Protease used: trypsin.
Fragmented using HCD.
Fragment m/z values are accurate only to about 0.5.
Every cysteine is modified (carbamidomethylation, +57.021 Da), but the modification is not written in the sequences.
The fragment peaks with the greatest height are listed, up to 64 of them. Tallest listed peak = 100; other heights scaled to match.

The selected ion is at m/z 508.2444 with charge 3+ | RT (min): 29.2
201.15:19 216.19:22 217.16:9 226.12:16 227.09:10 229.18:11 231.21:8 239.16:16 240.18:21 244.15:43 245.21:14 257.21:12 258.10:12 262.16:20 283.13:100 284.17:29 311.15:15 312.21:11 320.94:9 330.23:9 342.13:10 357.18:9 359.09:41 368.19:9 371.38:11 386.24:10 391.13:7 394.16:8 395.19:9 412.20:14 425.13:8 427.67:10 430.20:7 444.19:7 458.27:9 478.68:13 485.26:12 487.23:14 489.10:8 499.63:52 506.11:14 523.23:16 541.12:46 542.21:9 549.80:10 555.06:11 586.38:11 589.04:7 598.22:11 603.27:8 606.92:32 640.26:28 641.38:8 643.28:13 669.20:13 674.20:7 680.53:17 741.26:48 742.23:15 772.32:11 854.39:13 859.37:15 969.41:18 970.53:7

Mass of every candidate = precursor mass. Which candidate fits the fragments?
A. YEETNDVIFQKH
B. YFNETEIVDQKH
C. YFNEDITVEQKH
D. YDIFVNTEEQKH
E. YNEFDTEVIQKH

The answer is C, YFNEDITVEQKH. Matched b and y fragment ions: 6 for A, 9 for B, 17 for C, 5 for D and 9 for E.

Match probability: 99%
Ion assignments: 412.20 is y3+, 541.12 is y4+, 640.26 is y5+, 741.26 is y6+, 371.38 is y6++, 854.39 is y7+, 427.67 is y7++, 969.41 is y8+, 485.26 is y8++, 549.80 is y9++, 606.92 is y10++, 680.53 is y11++, 311.15 is b2+, 425.13 is b3+, 669.20 is b5+, 394.16 is y3-H2O+, 523.23 is y4-H2O+, 283.13 is a2+, 542.21 is y4+ isotope, 641.38 is y5+ isotope, 742.23 is y6+ isotope, 970.53 is y8+ isotope